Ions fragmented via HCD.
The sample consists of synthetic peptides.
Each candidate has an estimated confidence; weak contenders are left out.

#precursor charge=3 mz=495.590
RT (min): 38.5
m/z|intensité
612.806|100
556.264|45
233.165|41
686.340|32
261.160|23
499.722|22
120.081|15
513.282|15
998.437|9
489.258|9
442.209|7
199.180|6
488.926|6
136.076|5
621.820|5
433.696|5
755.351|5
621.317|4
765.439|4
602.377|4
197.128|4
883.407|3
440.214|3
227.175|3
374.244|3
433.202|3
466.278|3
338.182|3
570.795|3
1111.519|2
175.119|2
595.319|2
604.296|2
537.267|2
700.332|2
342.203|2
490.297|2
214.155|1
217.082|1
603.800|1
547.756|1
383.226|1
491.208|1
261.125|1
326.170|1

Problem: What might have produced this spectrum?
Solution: LFLLDQC(+57.02)EKYR 99%

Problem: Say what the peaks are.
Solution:
120.081,imm(F)
136.076,imm(Y)
175.119,y1
199.180,internal LL-CO
227.175,internal LL
233.165,a2
261.160,b2
338.182,y2
342.203,internal LLD
374.244,b3
433.202,y6-H2O(2+)
433.696,y6-NH3(2+)
442.209,y6(2+)
466.278,y3
491.208,y7-NH3(2+)
499.722,y7(2+)
547.756,y8-NH3(2+)
556.264,y8(2+)
595.319,y4
603.800,y9-H2O(2+)
604.296,y9-NH3(2+)
612.806,y9(2+)
686.340,y10(2+)
755.351,y5
883.407,y6
998.437,y7
1111.519,y8

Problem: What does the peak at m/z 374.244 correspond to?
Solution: m/z 374.244 is labelled b3, which refers to the first 3 residues (LFL), charge 1+.

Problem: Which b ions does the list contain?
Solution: b2 and b3.